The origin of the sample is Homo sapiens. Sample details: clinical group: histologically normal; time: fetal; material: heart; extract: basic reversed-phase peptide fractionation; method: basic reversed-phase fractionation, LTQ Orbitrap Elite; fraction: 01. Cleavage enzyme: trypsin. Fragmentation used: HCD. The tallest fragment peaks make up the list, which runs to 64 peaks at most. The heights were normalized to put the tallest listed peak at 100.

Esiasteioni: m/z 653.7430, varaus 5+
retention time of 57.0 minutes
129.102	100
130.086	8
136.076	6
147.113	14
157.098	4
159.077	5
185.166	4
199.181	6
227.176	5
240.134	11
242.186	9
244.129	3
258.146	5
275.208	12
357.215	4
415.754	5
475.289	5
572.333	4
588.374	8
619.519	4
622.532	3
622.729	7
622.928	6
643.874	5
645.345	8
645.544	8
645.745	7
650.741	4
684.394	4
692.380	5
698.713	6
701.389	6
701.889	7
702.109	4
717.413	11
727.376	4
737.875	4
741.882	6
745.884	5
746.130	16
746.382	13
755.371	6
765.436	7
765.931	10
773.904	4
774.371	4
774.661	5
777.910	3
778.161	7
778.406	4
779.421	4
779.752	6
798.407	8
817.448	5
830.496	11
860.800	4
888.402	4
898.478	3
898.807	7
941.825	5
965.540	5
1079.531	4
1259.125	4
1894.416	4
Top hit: (+43.01)-LKGTEDELDKYSEALKDAQEKLELAEKK
P(correct): 90%
PTMs: carbamylation on the N-terminus; Chemical formula: C141H234N36O52; Mass error: +0.4 ppm; Precursor neutral mass: 3263.679 Da; Residues the ladder does not order: K2-E5, D6-L8, D9-Y11, S12-L15, A18-K21, A25-E26
Assignments: 147.113 -> y1; 275.208 -> y2; 475.289 -> y4; 588.374 -> y5; 717.413 -> y6; 830.496 -> y7; 415.754 -> y7^2+; 643.874 -> y11^2+; 701.389 -> y12^2+; 765.436 -> y13^2+; 965.540 -> y17^2+; 779.421 -> y20^3+; 898.478 -> y23^3+; 622.532 -> y27^5+; 157.098 -> b1; 130.086 -> y1-NH3; 692.380 -> y12-H2O^2+; 129.102 -> a1; 159.077 -> GT internal; 240.134 -> EK-H2O internal; 242.186 -> LK internal; 244.129 -> DK internal; 258.146 -> EK internal; 357.215 -> LDK internal; 136.076 -> immonium Y; 622.729 -> y27^5+ isotope; 622.928 -> y27^5+ 2nd isotope; 701.889 -> y12^2+ isotope; 765.931 -> y13^2+ isotope; 779.752 -> y20^3+ isotope; 898.807 -> y23^3+ isotope